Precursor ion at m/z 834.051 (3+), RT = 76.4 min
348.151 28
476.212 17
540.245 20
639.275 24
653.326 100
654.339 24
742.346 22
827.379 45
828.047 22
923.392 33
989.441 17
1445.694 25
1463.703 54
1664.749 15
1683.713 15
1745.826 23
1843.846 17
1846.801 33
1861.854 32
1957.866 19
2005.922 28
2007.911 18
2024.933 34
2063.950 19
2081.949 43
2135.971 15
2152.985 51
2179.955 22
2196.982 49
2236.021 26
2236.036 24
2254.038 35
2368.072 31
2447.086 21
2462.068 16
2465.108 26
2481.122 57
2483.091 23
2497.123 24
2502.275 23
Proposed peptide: QAVADALWAAHNGGTPWDYGATNN
ID confidence: 90%
Theoretical neutral mass: 2499.1203 Da
Share of listed intensity explained: 51%
Bond coverage: 8 of 23
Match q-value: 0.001
Precursor neutral mass: 2499.131 Da
Peptide ends: one end was not made by the enzyme
What each peak is:
348.151: y3
476.212: y5
639.275: y6
653.326: b13²⁺
828.047: prec-H2O³⁺
1445.694: b15-H2O
1463.703: b15
1843.846: b18-H2O
1861.854: b18
2007.911: b19-NH3
2024.933: b19
2063.950: b20-H2O
2081.949: b20
2135.971: b21-NH3
2152.985: b21
2236.021: b22-H2O
2254.038: b22
2368.072: b23

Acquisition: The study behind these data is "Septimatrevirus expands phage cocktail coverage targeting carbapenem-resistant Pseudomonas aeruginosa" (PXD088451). The digesting enzyme was trypsin. The experiment used timsTOF HT as its mass spectrometer.